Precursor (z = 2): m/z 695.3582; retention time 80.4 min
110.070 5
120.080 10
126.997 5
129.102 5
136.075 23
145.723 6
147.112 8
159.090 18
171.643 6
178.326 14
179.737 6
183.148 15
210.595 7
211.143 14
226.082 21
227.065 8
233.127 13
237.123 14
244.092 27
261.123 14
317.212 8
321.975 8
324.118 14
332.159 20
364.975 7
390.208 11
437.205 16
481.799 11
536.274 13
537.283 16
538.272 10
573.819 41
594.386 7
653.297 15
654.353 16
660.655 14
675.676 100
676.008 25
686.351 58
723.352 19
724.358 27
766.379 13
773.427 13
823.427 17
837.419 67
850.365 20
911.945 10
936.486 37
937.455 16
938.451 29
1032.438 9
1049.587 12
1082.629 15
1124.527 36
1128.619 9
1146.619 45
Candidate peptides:
1. QDPLVALMM[+15.9949]VEK (prob. 65%)
2. QDPLVALM[+15.9949]MVEK (prob. 35%)
The site of the modification is ambiguous.
Peak identities (top candidate): y1-H2O (129.10) | y1 (147.11) | b2-H2O (226.08) | b2-NH3 (227.07) | b2 (244.09) | b3-NH3 (324.12) | b4-NH3 (437.21) | b5-NH3 (536.27) | y10(2+) (573.82) | y5 (653.30) | precursor-H2O(2+) (686.35) | y6 (766.38) | y7 (837.42) | y8 (936.49) | y9 (1049.59) | y10-CH4SO (1082.63) | y10-H2O (1128.62) | y10 (1146.62)

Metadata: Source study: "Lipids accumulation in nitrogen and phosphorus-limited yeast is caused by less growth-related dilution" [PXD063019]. Species in the dataset: Yarrowia lipolytica and Rhodotorula toruloides. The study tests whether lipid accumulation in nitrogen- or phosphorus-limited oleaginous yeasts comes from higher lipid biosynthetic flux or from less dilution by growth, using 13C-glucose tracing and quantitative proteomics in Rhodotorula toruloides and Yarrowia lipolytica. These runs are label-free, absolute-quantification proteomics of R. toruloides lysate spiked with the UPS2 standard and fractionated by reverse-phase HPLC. The sample: strain: IFO0880; material: cells; method: label-free data-dependent acquisition, Orbitrap Fusion Lumos. The protease used was trypsin. Fragmentation was carried out by HCD.